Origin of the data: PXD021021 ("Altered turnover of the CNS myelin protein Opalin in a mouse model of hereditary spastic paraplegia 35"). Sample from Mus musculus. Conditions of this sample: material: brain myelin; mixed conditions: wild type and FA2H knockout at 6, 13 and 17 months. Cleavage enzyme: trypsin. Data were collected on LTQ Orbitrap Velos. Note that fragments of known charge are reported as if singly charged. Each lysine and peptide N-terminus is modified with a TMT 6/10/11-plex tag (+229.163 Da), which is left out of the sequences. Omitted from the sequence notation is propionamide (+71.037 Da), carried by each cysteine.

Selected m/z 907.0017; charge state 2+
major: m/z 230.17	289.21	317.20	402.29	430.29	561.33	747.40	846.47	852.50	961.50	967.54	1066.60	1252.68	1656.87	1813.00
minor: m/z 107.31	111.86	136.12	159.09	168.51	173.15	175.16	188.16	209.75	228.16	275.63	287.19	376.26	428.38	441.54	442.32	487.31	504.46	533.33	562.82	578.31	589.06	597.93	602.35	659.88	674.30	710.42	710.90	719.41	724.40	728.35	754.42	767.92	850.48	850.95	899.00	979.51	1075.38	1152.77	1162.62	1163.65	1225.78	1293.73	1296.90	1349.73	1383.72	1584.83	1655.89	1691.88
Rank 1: SLMWVN[+0.9840]KESFL - 99%
Mods: deamidation on N6 | Formula: C79[13C]8H135N15[15N]2O22S | Monoisotopic mass: 1811.9897 Da | Share of listed intensity explained: 75% | Backbone bonds with an ion: 9 of 10 | Source protein: CB1 cannabinoid receptor-interacting protein 1 (Cnrip1, Q5M8N0) | Residues: 154-164 | Neutral mass: 1811.989 Da | Order taken from the database: F10-L11
Identified fragments: 159.09 -> imm W | 230.17 -> intact tag | 289.21 -> a1 | 317.20 -> b1 | 402.29 -> a2 | 430.29 -> b2 | 487.31 -> int KE | 533.33 -> a3 | 561.33 -> b3 | 659.88 -> b7²⁺ | 719.41 -> a4 | 724.40 -> b8²⁺ | 747.40 -> b4 | 767.92 -> b9²⁺ | 846.47 -> b5 | 852.50 -> y5 | 961.50 -> b6 | 967.54 -> y6 | 1066.60 -> y7 | 1252.68 -> y8 | 1383.72 -> y9 | 1813.00 -> prec